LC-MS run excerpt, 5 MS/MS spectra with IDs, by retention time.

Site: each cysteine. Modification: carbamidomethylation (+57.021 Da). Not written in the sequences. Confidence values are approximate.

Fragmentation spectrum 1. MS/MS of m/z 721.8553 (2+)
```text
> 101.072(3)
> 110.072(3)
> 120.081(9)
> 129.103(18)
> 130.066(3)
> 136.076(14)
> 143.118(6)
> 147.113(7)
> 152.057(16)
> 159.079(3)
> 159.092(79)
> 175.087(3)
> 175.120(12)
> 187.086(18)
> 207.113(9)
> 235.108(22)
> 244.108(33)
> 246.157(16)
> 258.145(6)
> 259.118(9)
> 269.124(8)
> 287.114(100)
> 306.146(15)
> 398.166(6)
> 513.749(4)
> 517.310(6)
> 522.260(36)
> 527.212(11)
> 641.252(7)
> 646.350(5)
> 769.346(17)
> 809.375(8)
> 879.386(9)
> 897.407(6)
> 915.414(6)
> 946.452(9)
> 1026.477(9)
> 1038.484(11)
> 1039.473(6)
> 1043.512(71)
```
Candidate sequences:
#1 [+43.0058]-GWIPGNEENKQK (99%)
Monoisotopic mass: 1441.6950 Da | Error: +0.7 ppm
Matched peaks: 147.113 -> y1 | 517.310 -> y4 | 646.350 -> y5 | 946.452 -> y8 | 1043.512 -> y9 | 522.260 -> y9(2+) | 287.114 -> b2 | 129.103 -> y1-H2O | 258.145 -> y2-NH3 | 1026.477 -> y9-NH3 | 513.749 -> y9-NH3(2+) | 259.118 -> a2 | 269.124 -> internal PGN | 398.166 -> internal PGNE | 527.212 -> internal PGNEE | 641.252 -> internal PGNEEN | 101.072 -> imm. Q | 159.092 -> imm. W

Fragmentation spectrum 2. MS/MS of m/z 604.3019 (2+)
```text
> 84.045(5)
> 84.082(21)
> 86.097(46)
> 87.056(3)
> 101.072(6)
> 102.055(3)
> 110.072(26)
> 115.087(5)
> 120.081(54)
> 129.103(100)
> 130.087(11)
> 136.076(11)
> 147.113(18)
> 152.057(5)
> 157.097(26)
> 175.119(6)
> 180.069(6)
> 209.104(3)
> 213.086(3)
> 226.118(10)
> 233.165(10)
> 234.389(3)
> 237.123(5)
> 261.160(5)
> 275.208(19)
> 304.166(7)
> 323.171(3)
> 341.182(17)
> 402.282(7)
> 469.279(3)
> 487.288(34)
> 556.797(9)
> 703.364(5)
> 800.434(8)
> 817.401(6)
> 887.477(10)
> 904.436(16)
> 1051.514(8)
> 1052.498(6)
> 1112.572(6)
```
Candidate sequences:
#1 [+43.0058]-IFSNTDPDKK (99%)
Monoisotopic mass: 1206.5881 Da | Error: +1.0 ppm
Matched peaks: 147.113 -> y1 | 275.208 -> y2 | 487.288 -> y4 | 703.364 -> y6 | 817.401 -> y7 | 904.436 -> y8 | 1051.514 -> y9 | 157.097 -> b1 | 304.166 -> b2 | 130.087 -> y1-NH3 | 469.279 -> y4-H2O | 129.103 -> a1 | 213.086 -> internal DP | 341.182 -> internal PDK | 84.082 -> imm. K-NH3 | 86.097 -> imm. L/I | 87.056 -> imm. N | 120.081 -> imm. F

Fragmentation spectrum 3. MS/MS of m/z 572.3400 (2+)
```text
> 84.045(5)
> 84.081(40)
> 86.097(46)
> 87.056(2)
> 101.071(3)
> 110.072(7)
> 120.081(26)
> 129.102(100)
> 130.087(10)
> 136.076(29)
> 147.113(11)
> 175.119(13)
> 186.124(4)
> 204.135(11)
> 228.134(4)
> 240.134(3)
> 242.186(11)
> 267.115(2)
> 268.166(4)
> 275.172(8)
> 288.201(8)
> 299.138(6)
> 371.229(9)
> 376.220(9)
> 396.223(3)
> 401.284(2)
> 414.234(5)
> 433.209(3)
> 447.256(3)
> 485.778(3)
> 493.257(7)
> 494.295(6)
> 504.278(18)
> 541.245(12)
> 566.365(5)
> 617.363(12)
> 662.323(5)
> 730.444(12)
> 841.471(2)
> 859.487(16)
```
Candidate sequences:
#1 [+43.0058]-LKELIGATAGK (99%)
Monoisotopic mass: 1142.6659 Da | Error: -0.4 ppm
Matched peaks: 147.113 -> y1 | 204.135 -> y2 | 275.172 -> y3 | 376.220 -> y4 | 447.256 -> y5 | 504.278 -> y6 | 617.363 -> y7 | 730.444 -> y8 | 859.487 -> y9 | 494.295 -> y10(2+) | 414.234 -> b3 | 130.087 -> y1-NH3 | 186.124 -> y2-H2O | 841.471 -> y9-H2O | 485.778 -> y10-NH3(2+) | 268.166 -> b2-NH3 | 396.223 -> b3-H2O | 129.102 -> a1 | 371.229 -> internal KEL | 84.045 -> imm. E-H2O | 84.081 -> imm. K-NH3 | 86.097 -> imm. L/I

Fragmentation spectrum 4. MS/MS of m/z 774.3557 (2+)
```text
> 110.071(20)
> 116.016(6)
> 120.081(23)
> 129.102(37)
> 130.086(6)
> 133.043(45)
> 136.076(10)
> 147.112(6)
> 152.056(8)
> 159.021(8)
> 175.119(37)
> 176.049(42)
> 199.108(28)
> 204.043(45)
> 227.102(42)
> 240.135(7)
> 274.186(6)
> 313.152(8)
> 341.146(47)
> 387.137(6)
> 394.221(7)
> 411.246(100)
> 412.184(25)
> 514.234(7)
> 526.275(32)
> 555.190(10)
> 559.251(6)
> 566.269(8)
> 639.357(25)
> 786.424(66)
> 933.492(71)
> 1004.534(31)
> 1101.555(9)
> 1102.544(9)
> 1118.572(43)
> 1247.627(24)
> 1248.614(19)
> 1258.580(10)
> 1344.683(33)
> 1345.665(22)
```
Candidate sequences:
#1 [+43.0058]-CPENAFFLDHVR (99%)
Monoisotopic mass: 1546.6987 Da | Error: -1.2 ppm
Matched peaks: 175.119 -> y1 | 274.186 -> y2 | 411.246 -> y3 | 526.275 -> y4 | 639.357 -> y5 | 786.424 -> y6 | 933.492 -> y7 | 1004.534 -> y8 | 1118.572 -> y9 | 204.043 -> b1 | 394.221 -> y3-NH3 | 1101.555 -> y9-NH3 | 176.049 -> a1 | 199.108 -> internal PE-CO | 227.102 -> internal PE | 341.146 -> internal PEN | 412.184 -> internal PENA | 559.251 -> internal PENAF | 110.071 -> imm. H | 120.081 -> imm. F | 133.043 -> imm. C(cam)

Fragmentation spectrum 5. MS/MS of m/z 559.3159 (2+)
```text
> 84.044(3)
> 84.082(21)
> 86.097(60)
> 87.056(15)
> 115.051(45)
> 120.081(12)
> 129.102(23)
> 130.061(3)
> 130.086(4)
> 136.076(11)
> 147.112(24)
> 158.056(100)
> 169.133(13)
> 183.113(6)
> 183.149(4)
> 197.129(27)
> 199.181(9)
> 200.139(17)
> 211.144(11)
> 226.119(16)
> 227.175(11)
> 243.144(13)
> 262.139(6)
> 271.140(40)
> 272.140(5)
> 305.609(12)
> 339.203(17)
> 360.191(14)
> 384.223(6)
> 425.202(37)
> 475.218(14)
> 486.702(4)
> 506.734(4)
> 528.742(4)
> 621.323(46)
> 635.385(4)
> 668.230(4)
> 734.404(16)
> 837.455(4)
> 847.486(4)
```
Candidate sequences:
#1 [+43.0058]-NIILPVYDK (99%)
Monoisotopic mass: 1116.6179 Da | Error: -0.6 ppm
Matched peaks: 147.112 -> y1 | 262.139 -> y2 | 425.202 -> y3 | 621.323 -> y5 | 734.404 -> y6 | 847.486 -> y7 | 158.056 -> b1 | 271.140 -> b2 | 384.223 -> b3 | 129.102 -> y1-H2O | 130.086 -> y1-NH3 | 130.061 -> a1 | 243.144 -> a2 | 169.133 -> internal PV-CO | 183.149 -> internal LP-CO | 197.129 -> internal PV | 199.181 -> internal II-CO | 211.144 -> internal LP | 227.175 -> internal II | 360.191 -> internal PVY | 475.218 -> internal PVYD | 84.082 -> imm. K-NH3 | 86.097 -> imm. L/I | 87.056 -> imm. N | 136.076 -> imm. Y

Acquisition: This sample is of Homo sapiens origin. Experimental condition: material: lung tissue; clinical group: adjacent non-tumor lung; method: label-free LC-MS/MS, Q Exactive, basic reversed-phase fractionation; fraction: bRPLC fraction 06. The enzyme used for digestion was trypsin. Peptide fragmentation: HCD.